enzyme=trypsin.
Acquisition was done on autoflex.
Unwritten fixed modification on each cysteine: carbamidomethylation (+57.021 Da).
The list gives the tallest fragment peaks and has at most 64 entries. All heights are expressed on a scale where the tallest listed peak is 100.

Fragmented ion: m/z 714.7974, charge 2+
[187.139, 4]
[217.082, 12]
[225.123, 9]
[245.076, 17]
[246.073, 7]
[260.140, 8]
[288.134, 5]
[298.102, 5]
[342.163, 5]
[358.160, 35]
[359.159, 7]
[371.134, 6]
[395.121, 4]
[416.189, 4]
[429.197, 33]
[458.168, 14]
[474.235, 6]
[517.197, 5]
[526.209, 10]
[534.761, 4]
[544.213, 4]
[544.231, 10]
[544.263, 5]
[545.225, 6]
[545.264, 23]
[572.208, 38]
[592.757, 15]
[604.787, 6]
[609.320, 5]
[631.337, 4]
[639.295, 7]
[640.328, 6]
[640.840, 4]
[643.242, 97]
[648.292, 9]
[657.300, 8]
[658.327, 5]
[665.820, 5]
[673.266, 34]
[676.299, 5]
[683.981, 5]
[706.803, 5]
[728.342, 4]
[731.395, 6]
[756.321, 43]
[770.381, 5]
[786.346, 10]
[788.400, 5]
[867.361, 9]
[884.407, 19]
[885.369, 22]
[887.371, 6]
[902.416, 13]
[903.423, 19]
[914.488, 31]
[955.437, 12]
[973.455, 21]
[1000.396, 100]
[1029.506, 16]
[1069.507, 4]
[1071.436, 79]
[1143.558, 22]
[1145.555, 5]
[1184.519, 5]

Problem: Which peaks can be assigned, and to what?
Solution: 1000.396 y9, 643.242 y6, 1071.436 y10, 756.321 y7, 572.208 y5, 358.160 b3, 673.266 b6, 429.197 b4, 545.264 y6-H3PO4, 885.369 y8, 973.455 y10-H3PO4, 245.076 b2, 592.757 y11++, 458.168 y4, 902.416 y9-H3PO4, 217.082 a2, 526.209 b5-H2O, 786.346 b7, 544.231 b5, 867.361 y8-H2O, 371.134 y3, 474.235 y5-H3PO4, 1184.519 y11

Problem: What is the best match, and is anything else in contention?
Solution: DELADEIANSS(ph)GK - 95%

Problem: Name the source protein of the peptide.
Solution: Myosin-9 (MYH9, P35579), residues 1704 to 1716.

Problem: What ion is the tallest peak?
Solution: m/z 1000.396 is y9: the last 9 residues (DEIANSSGK), charge 1+.